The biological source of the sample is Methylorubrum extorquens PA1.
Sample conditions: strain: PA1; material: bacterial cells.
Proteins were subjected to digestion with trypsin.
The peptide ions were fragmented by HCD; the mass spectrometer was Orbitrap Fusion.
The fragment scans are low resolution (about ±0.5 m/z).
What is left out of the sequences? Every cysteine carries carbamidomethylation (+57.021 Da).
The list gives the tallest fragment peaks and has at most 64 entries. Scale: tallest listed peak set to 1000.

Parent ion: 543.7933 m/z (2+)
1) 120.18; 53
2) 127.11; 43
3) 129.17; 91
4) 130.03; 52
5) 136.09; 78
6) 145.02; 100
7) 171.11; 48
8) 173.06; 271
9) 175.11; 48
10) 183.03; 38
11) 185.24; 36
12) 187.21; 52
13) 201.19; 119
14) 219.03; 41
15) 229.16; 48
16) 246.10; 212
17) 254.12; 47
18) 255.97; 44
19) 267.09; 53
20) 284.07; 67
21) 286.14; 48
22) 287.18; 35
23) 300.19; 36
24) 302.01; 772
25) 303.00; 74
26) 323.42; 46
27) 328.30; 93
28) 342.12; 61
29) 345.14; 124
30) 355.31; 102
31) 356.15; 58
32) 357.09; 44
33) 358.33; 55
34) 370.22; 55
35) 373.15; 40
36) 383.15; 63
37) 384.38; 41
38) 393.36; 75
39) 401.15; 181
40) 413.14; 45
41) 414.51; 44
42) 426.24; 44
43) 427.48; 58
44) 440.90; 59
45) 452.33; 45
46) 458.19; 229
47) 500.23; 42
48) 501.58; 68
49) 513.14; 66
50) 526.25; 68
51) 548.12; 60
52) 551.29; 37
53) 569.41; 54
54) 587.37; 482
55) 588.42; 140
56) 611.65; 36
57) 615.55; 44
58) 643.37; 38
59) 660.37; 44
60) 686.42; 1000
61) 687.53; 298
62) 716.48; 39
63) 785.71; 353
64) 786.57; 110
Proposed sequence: DGEVVELVAR
Assignment confidence: near certain, 99%
Other candidates: none
Elemental formula: C46H79N13O17 | Monoisotopic mass: 1085.5717 Da | Share of listed intensity explained: 66% | Backbone bonds with an ion: 8 of 9 | Protein's organism: Methylorubrum extorquens | Order taken from the database: D1-G2
What each peak is: 145.02 -> a2, 173.06 -> b2, 175.11 -> y1, 229.16 -> y2-NH3, 246.10 -> y2, 284.07 -> b3-H2O, 302.01 -> b3, 345.14 -> y3, 373.15 -> a4, 383.15 -> b4-H2O, 401.15 -> b4, 458.19 -> y4, 500.23 -> b5, 569.41 -> y5-H2O, 587.37 -> y5, 588.42 -> y5+i, 686.42 -> y6, 687.53 -> y6+i, 785.71 -> y7, 786.57 -> y7+i